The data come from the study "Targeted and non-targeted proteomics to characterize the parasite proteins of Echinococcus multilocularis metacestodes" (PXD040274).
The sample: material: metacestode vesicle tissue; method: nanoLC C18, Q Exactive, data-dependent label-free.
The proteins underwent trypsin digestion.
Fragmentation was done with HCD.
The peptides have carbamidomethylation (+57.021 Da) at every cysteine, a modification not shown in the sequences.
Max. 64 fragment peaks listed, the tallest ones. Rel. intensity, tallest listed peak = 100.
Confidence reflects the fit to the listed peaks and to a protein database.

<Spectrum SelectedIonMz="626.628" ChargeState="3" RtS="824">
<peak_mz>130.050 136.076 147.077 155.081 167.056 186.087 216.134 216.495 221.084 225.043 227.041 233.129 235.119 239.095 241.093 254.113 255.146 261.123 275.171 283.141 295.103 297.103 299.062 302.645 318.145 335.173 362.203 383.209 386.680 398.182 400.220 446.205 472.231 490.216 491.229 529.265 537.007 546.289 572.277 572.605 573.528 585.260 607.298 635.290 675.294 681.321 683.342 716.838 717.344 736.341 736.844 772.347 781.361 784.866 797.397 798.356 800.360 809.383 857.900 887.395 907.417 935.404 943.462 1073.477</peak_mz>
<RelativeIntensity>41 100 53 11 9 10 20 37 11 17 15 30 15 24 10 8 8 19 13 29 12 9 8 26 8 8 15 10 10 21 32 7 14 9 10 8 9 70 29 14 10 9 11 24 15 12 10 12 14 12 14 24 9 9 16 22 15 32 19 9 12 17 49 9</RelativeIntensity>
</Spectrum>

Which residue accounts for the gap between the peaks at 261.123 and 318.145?
Observed 57.022, residue mass 57.021, matched to glycine (G).

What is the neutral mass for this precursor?
1876.862 Da, found by subtracting 1.00728 from the m/z and multiplying the difference by 3.

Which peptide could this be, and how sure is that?
YPGQASGHHPYHPSSKQ
Certainty: high

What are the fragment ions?
  147.077 y_1
  275.171 y_2
  362.203 y_3
  546.289 y_5
  683.342 y_6
  943.462 y_8
  472.231 y_8++
  681.321 y_12++
  716.838 y_13++
  809.383 y_15++
  857.900 y_16++
  261.123 b_2
  318.145 b_3
  446.205 b_4
  798.356 b_8
  935.404 b_9
  130.050 y_1-NH3
  529.265 y_5-NH3
  772.347 y_14-NH3++
  800.360 y_15-H2O++
  233.129 a_2
  907.417 a_9
  155.081 int. PG
  186.087 int. GQ
  216.134 int. SK
  235.119 int. HP
  283.141 int. PGQ
  398.182 int. HPY
  400.220 int. PSSK
  136.076 imm. Y
  717.344 y_13++ isotope

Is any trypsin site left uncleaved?
Yes, 1; the enzyme did not cut after K16.